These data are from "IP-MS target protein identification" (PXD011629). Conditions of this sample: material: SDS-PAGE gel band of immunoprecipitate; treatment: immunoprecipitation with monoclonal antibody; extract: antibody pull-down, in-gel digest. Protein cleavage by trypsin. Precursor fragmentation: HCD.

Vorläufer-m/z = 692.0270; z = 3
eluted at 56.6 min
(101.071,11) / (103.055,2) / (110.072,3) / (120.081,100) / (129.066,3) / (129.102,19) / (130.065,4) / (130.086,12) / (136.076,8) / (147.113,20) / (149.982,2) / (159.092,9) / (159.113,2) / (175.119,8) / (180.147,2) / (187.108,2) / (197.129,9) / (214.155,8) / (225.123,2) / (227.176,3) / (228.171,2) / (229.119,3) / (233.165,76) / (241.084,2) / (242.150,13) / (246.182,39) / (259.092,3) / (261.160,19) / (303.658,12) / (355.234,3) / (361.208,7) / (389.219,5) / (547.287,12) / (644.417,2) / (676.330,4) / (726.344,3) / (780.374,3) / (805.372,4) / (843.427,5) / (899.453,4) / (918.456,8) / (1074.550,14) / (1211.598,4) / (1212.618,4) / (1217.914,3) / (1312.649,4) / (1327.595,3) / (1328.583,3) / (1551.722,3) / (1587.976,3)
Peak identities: y1 147.113; y2 246.182; y3 361.208; y4 547.287; y5 676.330; y6 805.372; y7 918.456; y9 1074.550; y10 1211.598; y11 1312.649; y14++ 843.427; b2 261.160; b3 389.219; y1-H2O 129.102; y1-NH3 130.086; y2-H2O 228.171; a2 233.165; LQ-CO internal 214.155; LL internal 227.176; LQ internal 242.150; EE internal 259.092; LQL internal 355.234; immonium Q 101.071; immonium H 110.072; immonium F 120.081; immonium W 159.092
Top candidate: FLQLLM(+15.99)THGVLEEWDVK
ID confidence: 99%
Modifications: oxidation on M6
Calculated monoisotopic mass: 2073.0605 Da
Precursor mass error: -0.6 ppm
Cleavages seen: 12 of 16
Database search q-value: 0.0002
From protein: Non-structural maintenance of chromosomes element 1 homolog (NSMCE1, Q8WV22)
Location: 18-34
Order taken from the database: F1-L2, L4-M6, G9-V10